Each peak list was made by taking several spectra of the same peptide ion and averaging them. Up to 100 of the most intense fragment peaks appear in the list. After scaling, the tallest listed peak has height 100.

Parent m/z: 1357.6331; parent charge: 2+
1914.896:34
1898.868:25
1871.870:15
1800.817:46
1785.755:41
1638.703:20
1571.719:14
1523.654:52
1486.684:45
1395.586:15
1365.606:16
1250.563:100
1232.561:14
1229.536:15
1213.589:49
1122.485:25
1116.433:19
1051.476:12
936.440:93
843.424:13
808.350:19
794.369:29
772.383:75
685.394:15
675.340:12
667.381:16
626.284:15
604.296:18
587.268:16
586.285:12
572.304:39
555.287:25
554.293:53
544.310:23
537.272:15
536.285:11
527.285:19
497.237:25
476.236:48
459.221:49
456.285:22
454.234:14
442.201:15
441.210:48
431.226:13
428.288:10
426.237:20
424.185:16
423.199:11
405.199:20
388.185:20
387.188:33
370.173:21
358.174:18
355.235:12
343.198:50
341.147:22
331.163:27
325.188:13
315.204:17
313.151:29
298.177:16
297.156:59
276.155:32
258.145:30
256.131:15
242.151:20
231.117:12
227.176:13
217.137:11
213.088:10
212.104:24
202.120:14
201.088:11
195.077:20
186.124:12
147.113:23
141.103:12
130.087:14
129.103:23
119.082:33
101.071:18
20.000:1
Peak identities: 147.11 = y(1) | 276.16 = y(2) | 405.20 = y(3) | 476.24 = y(4) | 604.30 = y(5) | 675.34 = y(6) | 772.38 = y(7) | 843.42 = y(8) | 1051.48 = y(10) | 1122.49 = y(11) | 1250.56 = y(13) | 1365.61 = y(14) | 1523.65 = y(16) | 1638.70 = y(17) | 1785.76 = y(18) | 1898.87 = y(19) | 331.16 = b(3) | 388.19 = b(4) | 459.22 = b(5) | 572.30 = b(6) | 685.39 = b(7) | 1800.82 = b(18) | 1871.87 = b(19) | 129.10 = y(1)-H2O | 130.09 = y(1)-NH3 | 258.15 = y(2)-H2O | 387.19 = y(3)-H2O | 586.29 = y(5)-H2O | 587.27 = y(5)-NH3 | 1232.56 = y(13)-H2O | 212.10 = b(2)-H2O | 213.09 = b(2)-NH3 | 313.15 = b(3)-H2O | 370.17 = b(4)-H2O | 441.21 = b(5)-H2O | 442.20 = b(5)-NH3 | 554.29 = b(6)-H2O | 555.29 = b(6)-NH3 | 667.38 = b(7)-H2O | 202.12 = a(2) | 431.23 = a(5) | 544.31 = a(6) | 201.09 = internal-AE | 227.18 = internal-LI | 242.15 = internal-GAL | 297.16 = internal-PAQ | 343.20 = internal-TGAL | 355.24 = internal-GALI | 358.17 = internal-QTGA | 497.24 = internal-PAQAE | 626.28 = internal-PAQAEE | 101.07 = imm Q
Candidates:
1. TQTGALIMIFDSADGAADAAPAQAEEK, carrying a sodium ion in place of a proton (+21.982 Da) at an undetermined site (secure)
Protein match: Dihydrolipoyllysine-residue acetyltransferase component of pyruvate dehydrogenase complex (aceF, P06959)
Taxon: Escherichia coli

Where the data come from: In terms of species, the sample is from Escherichia coli. Frag. method: HCD.